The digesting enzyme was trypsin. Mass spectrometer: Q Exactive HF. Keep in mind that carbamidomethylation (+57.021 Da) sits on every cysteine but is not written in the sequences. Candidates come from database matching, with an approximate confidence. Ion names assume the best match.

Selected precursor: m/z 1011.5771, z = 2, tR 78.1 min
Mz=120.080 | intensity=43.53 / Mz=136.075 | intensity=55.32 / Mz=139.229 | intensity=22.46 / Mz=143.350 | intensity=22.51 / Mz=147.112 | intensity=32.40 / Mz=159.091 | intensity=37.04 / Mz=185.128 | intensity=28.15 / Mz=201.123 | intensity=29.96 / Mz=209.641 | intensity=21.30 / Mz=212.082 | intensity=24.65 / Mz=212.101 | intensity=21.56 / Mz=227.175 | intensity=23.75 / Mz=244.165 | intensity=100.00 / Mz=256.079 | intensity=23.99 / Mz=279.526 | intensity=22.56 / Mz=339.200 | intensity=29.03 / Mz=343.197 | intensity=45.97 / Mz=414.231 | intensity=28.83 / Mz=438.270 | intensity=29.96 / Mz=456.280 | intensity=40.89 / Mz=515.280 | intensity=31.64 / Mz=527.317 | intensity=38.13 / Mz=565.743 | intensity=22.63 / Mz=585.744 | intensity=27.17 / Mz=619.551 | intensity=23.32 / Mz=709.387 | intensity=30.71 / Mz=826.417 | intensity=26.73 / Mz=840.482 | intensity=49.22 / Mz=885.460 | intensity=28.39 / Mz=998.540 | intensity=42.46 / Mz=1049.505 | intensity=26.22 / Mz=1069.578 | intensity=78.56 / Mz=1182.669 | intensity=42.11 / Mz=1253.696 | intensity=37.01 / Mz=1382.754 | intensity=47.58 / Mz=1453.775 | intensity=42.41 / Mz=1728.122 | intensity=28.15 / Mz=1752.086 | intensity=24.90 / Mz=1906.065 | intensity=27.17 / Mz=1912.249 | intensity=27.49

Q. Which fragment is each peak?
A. 147.112: y1 | 244.165: y2 | 515.280: y5 | 885.460: y8 | 998.540: y9 | 1069.578: y10 | 1182.669: y11 | 1253.696: y12 | 1382.754: y13 | 1453.775: y14 | 227.175: b2 | 456.280: b5 | 840.482: b9 | 438.270: b5-18 | 185.128: internal-LA | 343.197: internal-LASA

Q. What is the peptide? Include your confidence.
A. ILASALAEAIALLQEGVDPK (confidence 0.99)

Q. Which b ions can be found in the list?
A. b2, b5 and b9.

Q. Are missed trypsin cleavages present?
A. Zero.